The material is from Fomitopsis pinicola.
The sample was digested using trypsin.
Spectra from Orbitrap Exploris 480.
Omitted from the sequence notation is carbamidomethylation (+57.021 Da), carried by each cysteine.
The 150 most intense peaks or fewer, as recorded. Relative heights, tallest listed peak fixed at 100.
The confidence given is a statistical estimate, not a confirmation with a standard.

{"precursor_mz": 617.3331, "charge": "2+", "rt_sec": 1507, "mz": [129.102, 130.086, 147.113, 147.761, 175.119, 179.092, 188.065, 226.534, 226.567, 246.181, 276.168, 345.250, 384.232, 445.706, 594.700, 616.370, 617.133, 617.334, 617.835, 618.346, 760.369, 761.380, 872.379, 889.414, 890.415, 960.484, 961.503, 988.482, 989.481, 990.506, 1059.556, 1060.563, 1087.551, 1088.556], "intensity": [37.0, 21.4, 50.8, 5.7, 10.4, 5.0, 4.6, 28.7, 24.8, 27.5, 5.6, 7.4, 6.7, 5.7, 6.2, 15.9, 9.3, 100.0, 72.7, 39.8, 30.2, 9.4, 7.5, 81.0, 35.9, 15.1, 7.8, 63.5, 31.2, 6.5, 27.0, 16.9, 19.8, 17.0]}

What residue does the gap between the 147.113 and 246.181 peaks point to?
The gap comes to 99.068. The residue that fits is valine (V), residue mass 99.068.

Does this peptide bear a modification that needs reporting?
None to report.

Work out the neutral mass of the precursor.
With 1.00728 as the proton mass, (m/z − 1.00728) × 2 = 1232.652 Da.

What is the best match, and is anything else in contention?
RVQFGGDEVVK
Conf.: 0.99
Runners-up: n/a

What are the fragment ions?
129.102 [y1-H2O+] | 130.086 [y1-NH3+] | 147.113 [y1+] | 246.181 [y2+] | 345.250 [y3+] | 384.232 [b3+] | 617.334 [prec++] | 617.835 [prec++ iso1] | 760.369 [b7+] | 889.414 [b8+] | 890.415 [b8+ iso1] | 960.484 [y9-H2O+] | 988.482 [b9+] | 989.481 [b9+ iso1] | 1059.556 [a10+] | 1060.563 [a10+ iso1] | 1087.551 [b10+] | 1088.556 [b10+ iso1]

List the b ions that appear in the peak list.
b3, b7, b8, b9 and b10.

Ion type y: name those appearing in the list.
y1, y2 and y3.